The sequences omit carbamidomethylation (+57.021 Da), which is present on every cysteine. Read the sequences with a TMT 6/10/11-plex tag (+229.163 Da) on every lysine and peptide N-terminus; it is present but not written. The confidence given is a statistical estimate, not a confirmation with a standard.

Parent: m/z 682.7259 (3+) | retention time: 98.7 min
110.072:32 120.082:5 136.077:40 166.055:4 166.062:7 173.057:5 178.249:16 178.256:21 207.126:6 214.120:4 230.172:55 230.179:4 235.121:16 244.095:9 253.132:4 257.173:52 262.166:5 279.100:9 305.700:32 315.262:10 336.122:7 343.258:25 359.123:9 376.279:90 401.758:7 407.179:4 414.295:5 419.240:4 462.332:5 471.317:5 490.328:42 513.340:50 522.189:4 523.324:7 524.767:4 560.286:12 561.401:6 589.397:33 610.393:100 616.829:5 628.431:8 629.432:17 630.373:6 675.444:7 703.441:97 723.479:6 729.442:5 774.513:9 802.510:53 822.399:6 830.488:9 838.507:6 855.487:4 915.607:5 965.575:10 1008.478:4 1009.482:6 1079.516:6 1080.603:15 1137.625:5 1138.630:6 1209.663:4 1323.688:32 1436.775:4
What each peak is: 376.279 y1 +K, 513.340 y2 +H, 257.173 y2^2, 610.393 y3 +P, 305.700 y3^2, 723.479 y4 +I, 838.507 y5 +D, 343.258 b1 +L, 490.328 b2 +F, 589.397 b3 +V, 703.441 b4 +N, 802.510 b5 +V, 965.575 b6 +Y, 1080.603 b7 +D, 1137.625 b8 +G, 1323.688 b10 +AD, 1436.775 b11 +I, 315.262 a1, 462.332 a2, 561.401 a3, 675.444 a4, 774.513 a5, 173.057 internal DG, 207.126 internal PH-CO, 214.120 internal VN, 235.121 internal PH, 244.095 internal DGA, 279.100 internal YD, 336.122 internal YDG, 359.123 internal DGAD, 110.072 imm H, 120.082 imm F, 136.077 imm Y, 230.172 intact tag, 1138.630 b8 M+1
Proposed peptide: LFVNVYDGADIPHK [confident, 99%]
Mods: only the fixed ones
Formula: C90[13C]8H150N20[15N]2O25
Monoisotopic mass: 2045.1352 Da
Mass error: +10.1 ppm
Bond coverage: 13 of 13
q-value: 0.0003
Taxon: Desulfitobacterium hafniense
Precursor neutral mass: 2045.156 Da

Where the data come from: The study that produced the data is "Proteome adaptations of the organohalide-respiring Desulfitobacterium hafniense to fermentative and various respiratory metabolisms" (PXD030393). Organism of origin: Desulfitobacterium hafniense DCB-2. Experimental condition: strain: DCB-2; material: cells; extract: OFF-Gel peptide fraction; fraction: 05. The proteins underwent trypsin digestion. Instrument: Orbitrap Fusion Lumos, HCD.